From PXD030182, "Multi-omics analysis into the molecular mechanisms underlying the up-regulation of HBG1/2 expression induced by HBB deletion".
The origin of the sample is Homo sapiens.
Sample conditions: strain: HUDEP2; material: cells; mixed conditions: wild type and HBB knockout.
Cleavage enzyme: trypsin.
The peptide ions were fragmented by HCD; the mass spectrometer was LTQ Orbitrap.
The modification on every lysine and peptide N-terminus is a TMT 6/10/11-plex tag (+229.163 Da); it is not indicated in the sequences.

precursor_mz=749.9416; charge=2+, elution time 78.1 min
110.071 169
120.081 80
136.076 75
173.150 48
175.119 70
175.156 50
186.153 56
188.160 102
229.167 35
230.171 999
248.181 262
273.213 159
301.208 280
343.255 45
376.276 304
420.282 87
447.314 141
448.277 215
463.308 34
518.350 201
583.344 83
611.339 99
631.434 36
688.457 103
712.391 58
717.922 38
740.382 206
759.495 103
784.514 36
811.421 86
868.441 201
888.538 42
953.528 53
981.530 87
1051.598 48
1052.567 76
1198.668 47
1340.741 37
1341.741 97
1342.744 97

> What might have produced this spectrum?
AFYEAGIAAK
Match confidence: near certain

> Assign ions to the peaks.
- 120.081: immonium F
- 136.076: immonium Y
- 230.171: tag ion
- 273.213: a1
- 301.208: b1
- 376.276: y1
- 420.282: a2
- 447.314: y2
- 448.277: b2
- 518.350: y3
- 583.344: a3
- 611.339: b3
- 631.434: y4
- 688.457: y5
- 712.391: a4
- 740.382: b4
- 759.495: y6
- 811.421: b5
- 868.441: b6
- 888.538: y7
- 953.528: a7
- 981.530: b7
- 1051.598: y8
- 1052.567: b8
- 1198.668: y9